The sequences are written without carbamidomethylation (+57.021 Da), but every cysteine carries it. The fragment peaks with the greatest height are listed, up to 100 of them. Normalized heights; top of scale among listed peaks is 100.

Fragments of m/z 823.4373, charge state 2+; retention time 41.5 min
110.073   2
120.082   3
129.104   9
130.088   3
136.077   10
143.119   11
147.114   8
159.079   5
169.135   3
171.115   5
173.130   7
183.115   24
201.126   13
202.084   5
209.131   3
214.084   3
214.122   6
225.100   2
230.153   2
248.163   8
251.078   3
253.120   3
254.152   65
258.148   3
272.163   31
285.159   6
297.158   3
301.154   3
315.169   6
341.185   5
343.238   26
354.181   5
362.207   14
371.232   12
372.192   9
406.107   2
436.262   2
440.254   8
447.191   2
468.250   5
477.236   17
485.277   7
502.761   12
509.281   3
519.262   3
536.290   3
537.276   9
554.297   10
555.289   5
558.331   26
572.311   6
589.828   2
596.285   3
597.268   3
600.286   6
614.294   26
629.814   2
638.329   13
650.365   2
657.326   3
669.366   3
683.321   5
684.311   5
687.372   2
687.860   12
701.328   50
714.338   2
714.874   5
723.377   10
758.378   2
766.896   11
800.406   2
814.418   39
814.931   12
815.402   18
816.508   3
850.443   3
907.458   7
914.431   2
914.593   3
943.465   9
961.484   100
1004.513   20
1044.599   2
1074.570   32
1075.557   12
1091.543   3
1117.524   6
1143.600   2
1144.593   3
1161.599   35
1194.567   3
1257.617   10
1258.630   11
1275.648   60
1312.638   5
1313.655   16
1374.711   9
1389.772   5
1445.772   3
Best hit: LSAVNSIFLSHN[+0.9840]NTK
Probability correct: 98%
Modified residues: deamidation on N12
Precursor error: +7.8 ppm
Protein match: Adhesion G protein-coupled receptor E5 (ADGRE5, P48960)
Fragment matches: 147.114 y1, 248.163 y2, 362.207 y3, 477.236 y4, 614.294 y5, 701.328 y6, 814.418 y7, 961.484 y8, 1074.570 y9, 1161.599 y10, 1275.648 y11, 638.329 y11++, 1374.711 y12, 687.860 y12++, 723.377 y13++, 766.896 y14++, 201.126 b2, 272.163 b3, 371.232 b4, 485.277 b5, 572.311 b6, 129.104 y1-H2O, 130.088 y1-NH3, 230.153 y2-H2O, 596.285 y5-H2O, 597.268 y5-NH3, 683.321 y6-H2O, 943.465 y8-H2O, 1143.600 y10-H2O, 1258.630 y11-NH3, 629.814 y11-NH3++, 714.874 y13-NH3++, 758.378 y14-NH3++, 183.115 b2-H2O, 254.152 b3-H2O, 468.250 b5-NH3, 554.297 b6-H2O, 555.289 b6-NH3, 173.130 a2, 343.238 a4, 814.931 prec-NH3++, 143.119 internal AV-CO, 159.079 internal SA, 171.115 internal AV, 202.084 internal NS, 214.122 internal VN, 225.100 internal SH, 258.148 internal SAV, 285.159 internal AVN, 297.158 internal NSI-H2O, 301.154 internal VNS, 315.169 internal NSI, 372.192 internal SAVN, 110.073 imm(H), 120.082 imm(F), 1144.593 y10-H2O isotope

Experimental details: The sample was sourced from Homo sapiens. Enzymatic digestion was performed using trypsin. Tandem mass spectra were obtained by HCD.